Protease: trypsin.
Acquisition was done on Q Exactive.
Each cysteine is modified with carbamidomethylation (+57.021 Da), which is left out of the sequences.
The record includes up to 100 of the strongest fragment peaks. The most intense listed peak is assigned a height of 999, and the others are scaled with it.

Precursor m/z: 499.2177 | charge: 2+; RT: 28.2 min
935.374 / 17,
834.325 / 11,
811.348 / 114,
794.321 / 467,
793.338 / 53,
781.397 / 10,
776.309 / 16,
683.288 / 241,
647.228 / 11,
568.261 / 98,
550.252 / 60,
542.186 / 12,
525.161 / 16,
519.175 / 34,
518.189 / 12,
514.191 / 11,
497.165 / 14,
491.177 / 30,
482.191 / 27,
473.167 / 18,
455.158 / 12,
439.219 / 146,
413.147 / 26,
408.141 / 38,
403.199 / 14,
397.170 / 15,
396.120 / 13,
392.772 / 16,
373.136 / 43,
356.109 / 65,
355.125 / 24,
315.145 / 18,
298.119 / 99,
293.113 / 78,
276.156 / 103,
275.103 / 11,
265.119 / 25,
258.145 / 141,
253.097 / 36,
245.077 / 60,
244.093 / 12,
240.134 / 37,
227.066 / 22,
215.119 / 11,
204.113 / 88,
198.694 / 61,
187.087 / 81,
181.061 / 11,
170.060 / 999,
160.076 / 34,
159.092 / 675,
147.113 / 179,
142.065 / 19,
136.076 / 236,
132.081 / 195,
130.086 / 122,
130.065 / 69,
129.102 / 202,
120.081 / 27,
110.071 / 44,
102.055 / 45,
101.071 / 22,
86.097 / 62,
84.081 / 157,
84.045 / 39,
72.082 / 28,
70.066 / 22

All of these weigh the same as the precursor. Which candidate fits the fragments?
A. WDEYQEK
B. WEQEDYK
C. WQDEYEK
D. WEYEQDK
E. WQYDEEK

C, that is, WQDEYEK.

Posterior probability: 0.99
Matched peaks:
* 84.05 = imm. E-H2O
* 84.08 = imm. K-NH3
* 101.07 = imm. Q
* 102.06 = imm. E
* 129.10 = y1-H2O
* 130.09 = y1-NH3
* 136.08 = imm. Y
* 147.11 = y1
* 159.09 = imm. W
* 227.07 = int. DE-H2O
* 244.09 = int. QD
* 245.08 = int. DE
* 258.15 = y2-H2O
* 265.12 = int. EY-CO
* 275.10 = int. EY-H2O
* 276.16 = y2
* 293.11 = int. EY
* 298.12 = b2-NH3
* 315.15 = b2
* 355.13 = int. QDE-H2O
* 373.14 = int. QDE
* 397.17 = y6-H2O 2+
* 408.14 = int. DEY
* 413.15 = b3-NH3
* 439.22 = y3
* 542.19 = b4-NH3
* 550.25 = y4-H2O
* 568.26 = y4
* 683.29 = y5
* 793.34 = y6-H2O
* 794.32 = y6-NH3
* 811.35 = y6